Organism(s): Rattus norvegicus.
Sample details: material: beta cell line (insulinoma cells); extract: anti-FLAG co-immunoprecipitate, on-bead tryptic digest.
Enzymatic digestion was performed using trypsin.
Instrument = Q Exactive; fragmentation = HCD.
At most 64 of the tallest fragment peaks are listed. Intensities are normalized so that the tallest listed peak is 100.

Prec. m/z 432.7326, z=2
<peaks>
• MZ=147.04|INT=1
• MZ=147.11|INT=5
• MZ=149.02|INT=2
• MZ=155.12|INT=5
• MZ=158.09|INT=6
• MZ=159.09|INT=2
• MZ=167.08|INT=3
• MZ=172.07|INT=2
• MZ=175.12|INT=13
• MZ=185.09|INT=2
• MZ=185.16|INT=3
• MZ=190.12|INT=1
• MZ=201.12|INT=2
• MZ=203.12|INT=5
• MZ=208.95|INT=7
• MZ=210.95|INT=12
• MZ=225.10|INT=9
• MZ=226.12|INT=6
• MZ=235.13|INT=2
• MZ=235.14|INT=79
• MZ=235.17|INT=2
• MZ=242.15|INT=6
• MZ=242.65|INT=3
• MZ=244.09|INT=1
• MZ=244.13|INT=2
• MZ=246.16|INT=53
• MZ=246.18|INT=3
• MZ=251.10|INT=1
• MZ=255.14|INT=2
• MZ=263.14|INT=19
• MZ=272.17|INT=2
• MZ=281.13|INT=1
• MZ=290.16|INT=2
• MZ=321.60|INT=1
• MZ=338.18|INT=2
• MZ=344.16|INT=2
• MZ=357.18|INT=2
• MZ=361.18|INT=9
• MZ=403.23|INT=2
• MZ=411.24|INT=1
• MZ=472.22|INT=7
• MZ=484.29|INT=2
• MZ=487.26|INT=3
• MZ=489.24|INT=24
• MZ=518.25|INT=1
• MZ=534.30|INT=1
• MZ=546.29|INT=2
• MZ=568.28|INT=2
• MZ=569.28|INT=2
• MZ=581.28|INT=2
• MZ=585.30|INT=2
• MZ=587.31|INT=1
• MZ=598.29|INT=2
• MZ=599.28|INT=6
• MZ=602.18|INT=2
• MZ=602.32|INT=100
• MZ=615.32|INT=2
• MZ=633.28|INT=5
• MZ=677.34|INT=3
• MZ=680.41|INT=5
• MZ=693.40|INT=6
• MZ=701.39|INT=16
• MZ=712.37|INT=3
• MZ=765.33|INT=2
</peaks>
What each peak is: 175.12 (y1 +R) | 246.16 (y2 +A) | 361.18 (y3 +D) | 489.24 (y4 +Q) | 602.32 (y5 +L) | 701.39 (y6 +V) | 263.14 (b2 +YV) | 158.09 (y1-NH3) | 344.16 (y3-NH3) | 472.22 (y4-NH3) | 585.30 (y5-NH3) | 235.14 (a2) | 242.15 (int LQ) | 244.09 (int QD) | 357.18 (int LQD)
Best match: YVLQDAR 99%
Molecular formula: C38H61N11O12 | Theoretical neutral mass: 863.4501 Da | Error: +0.6 ppm | Share of listed intensity explained: 71% | Neutral mass: 863.451 Da | Residues the ladder does not order: none